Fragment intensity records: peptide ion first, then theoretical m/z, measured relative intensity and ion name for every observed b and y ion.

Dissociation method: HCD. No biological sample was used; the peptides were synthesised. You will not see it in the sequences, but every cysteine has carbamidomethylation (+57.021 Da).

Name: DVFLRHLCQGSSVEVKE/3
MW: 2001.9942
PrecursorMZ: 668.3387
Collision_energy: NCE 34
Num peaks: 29
148.060 31 y1+
215.103 26 b2+
276.155 100 y2+
362.171 16 b3+
375.224 27 y3+
384.711 12 b6++
504.266 10 y4+
521.269 25 b8++
585.298 34 b9++
603.335 7 y5+
613.809 26 b10++
631.356 33 b5+
657.325 31 b11++
686.830 12 y12++
690.367 4 y6+
700.841 37 b12++
750.375 11 b13++
764.880 5 y13++
768.415 36 b6+
777.399 3 y7+
814.896 51 b14++
821.422 8 y14++
834.420 10 y8+
881.499 30 b7+
894.957 13 y15++
962.479 6 y9+
1041.530 11 b8+
1122.510 4 y10+
1169.588 4 b9+

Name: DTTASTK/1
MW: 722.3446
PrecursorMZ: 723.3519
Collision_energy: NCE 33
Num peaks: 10
147.113 24 y1+
217.082 10 b2+
248.160 51 y2+
318.130 24 b3+
335.193 100 y3+
389.167 24 b4+
406.230 45 y4+
476.199 15 b5+
507.277 36 y5+
608.325 27 y6+

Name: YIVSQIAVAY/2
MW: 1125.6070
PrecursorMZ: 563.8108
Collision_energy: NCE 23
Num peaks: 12
182.081 100 y1+
253.118 52 y2+
277.155 9 b2+
352.187 4 y3+
376.223 2 b3+
423.224 3 y4+
536.308 3 y5+
591.314 4 b5+
704.398 9 b6+
775.435 24 b7+
874.503 26 b8+
945.540 16 b9+

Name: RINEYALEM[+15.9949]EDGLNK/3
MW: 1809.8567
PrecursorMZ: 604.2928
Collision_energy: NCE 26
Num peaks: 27
147.113 4 y1+
261.156 13 y2+
338.674 9 b5++
374.193 12 b6++
374.240 1 y3+
384.235 2 b3+
411.687 9 y7++
430.735 4 b7++
431.261 12 y4+
476.208 7 y8++
495.256 3 b8++
513.278 31 b4+
532.750 13 y9++
546.288 14 y5+
568.269 2 y10++
568.774 2 b9++
675.331 23 y6+
676.341 38 b5+
747.378 100 b6+
822.366 37 y7+
860.462 44 b7+
951.409 36 y8+
989.505 16 b8+
1064.493 12 y9+
1135.530 3 y10+
1136.541 3 b9+
1437.631 1 b12+

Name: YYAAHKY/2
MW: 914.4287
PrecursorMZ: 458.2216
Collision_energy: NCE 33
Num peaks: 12
182.081 35 y1+
295.158 4 y5++
310.176 60 y2+
327.134 25 b2+
376.690 12 y6++
398.171 10 b3+
447.235 59 y3+
518.272 24 y4+
589.309 100 y5+
606.267 4 b5+
734.362 7 b6+
752.373 51 y6+

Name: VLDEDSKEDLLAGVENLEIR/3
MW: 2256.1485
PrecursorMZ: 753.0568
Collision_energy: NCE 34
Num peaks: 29
175.119 16 y1+
213.160 23 b2+
288.203 27 y2+
328.187 9 b3+
417.246 13 y3+
457.229 3 b4+
516.230 5 b9++
530.330 10 y4+
572.256 3 b5+
572.772 2 b10++
644.373 36 y5+
659.288 4 b6+
773.415 67 y6+
799.941 2 y14++
843.457 1 y15++
872.484 20 y7+
916.426 5 b8+
929.505 100 y8+
1000.542 79 y9+
1023.005 8 y18++
1031.453 25 b9+
1079.547 2 y19++
1113.626 18 y10+
1144.537 34 b10+
1226.710 5 y11+
1257.621 5 b11+
1341.737 5 y12+
1385.679 3 b13+
1470.780 7 y13+

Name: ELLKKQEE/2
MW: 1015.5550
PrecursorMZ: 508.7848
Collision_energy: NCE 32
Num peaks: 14
148.060 35 y1+
243.134 68 b2+
331.179 12 y5++
370.737 9 b6++
387.721 50 y6++
405.162 14 y3+
435.258 38 b7++
444.263 50 y7++
533.257 61 y4+
661.352 91 y5+
740.466 12 b6+
774.436 100 y6+
869.509 8 b7+
887.520 11 y7+

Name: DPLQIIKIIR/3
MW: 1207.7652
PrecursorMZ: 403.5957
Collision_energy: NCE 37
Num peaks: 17
175.119 54 y1+
201.147 1 y3++
213.087 8 b2+
265.195 7 y4++
288.203 39 y2+
321.737 7 y5++
326.171 5 b3+
378.279 5 y6++
401.287 83 y3+
442.308 5 y7++
454.230 6 b4+
498.850 6 y8++
529.382 100 y4+
642.466 72 y5+
755.550 60 y6+
883.609 14 y7+
996.693 2 y8+

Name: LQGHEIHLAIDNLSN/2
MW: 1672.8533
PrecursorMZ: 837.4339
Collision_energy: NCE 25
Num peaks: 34
133.061 4 y1+
220.093 13 y2+
242.150 8 b2+
299.171 2 b3+
333.177 5 y3+
436.230 4 b4+
447.220 7 y4+
464.754 2 b8++
500.272 9 b9++
556.814 8 b10++
562.247 8 y5+
565.273 6 b5+
614.328 20 b11++
671.349 87 b12++
675.331 6 y6+
678.357 11 b6+
688.352 2 y12++
716.863 9 y13++
727.891 100 b13++
746.368 7 y7+
771.407 68 b14++
780.892 4 y14++
815.416 11 b7+
859.452 3 y8+
928.500 15 b8+
996.511 5 y9+
999.537 15 b9+
1109.595 2 y10+
1112.621 19 b10+
1227.648 9 b11+
1238.638 2 y11+
1341.691 4 b12+
1432.718 4 y13+
1454.775 4 b13+

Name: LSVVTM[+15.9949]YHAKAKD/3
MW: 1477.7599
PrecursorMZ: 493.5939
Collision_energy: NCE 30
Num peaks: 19
134.045 15 y1+
201.123 51 b2+
262.140 12 y2+
300.192 9 b3+
333.177 17 y3+
461.272 8 y4+
474.236 18 b8++
490.237 12 y8++
532.309 10 y5+
540.761 81 y9++
573.802 8 b10++
590.295 100 y10++
639.829 75 y11++
669.368 15 y6+
683.345 79 y12++
832.431 14 y7+
947.466 6 b8+
1080.514 18 y9+
1179.583 6 y10+

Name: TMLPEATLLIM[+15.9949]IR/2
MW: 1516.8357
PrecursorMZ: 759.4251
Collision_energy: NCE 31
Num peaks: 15
175.119 9 y1+
233.095 100 b2+
288.203 5 y2+
346.180 11 b3+
435.238 12 y3+
548.323 24 y4+
586.839 63 y10++
643.381 12 y11++
661.407 30 y5+
774.491 19 y6+
875.538 28 y7+
946.575 37 y8+
1075.618 15 y9+
1172.671 76 y10+
1285.755 5 y11+

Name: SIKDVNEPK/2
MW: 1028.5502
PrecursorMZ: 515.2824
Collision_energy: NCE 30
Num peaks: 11
147.113 16 y1+
201.123 16 b2+
244.166 88 y2+
373.208 28 y3+
415.224 92 y7++
444.245 16 b4+
471.766 8 y8++
487.251 12 y4+
701.346 92 y6+
786.399 28 b7+
829.441 100 y7+

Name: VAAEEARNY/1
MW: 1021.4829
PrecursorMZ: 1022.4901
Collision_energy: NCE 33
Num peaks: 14
171.113 10 b2+
242.150 17 b3+
296.124 10 y2+
371.193 16 b4+
452.225 12 y3+
500.235 19 b5+
523.262 100 y4+
571.272 11 b6+
652.305 46 y5+
727.373 57 b7+
781.348 4 y6+
841.416 30 b8+
852.385 7 y7+
923.422 5 y8+

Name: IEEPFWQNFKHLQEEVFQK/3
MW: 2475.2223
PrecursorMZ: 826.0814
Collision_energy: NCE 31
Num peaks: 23
147.113 23 y1+
243.134 100 b2+
275.171 14 y2+
372.177 18 b3+
422.240 32 y3+
521.308 10 y4+
579.301 11 y9++
650.351 11 y5+
716.883 10 y11++
773.904 22 y12++
779.393 18 y6+
837.934 17 y13++
849.425 7 b13++
907.452 18 y7+
930.973 48 y14++
1004.507 24 y15++
1020.536 24 y8+
1053.034 89 y16++
1117.555 28 y17++
1157.595 31 y9+
1182.076 11 y18++
1285.690 8 y10+
1546.801 11 y12+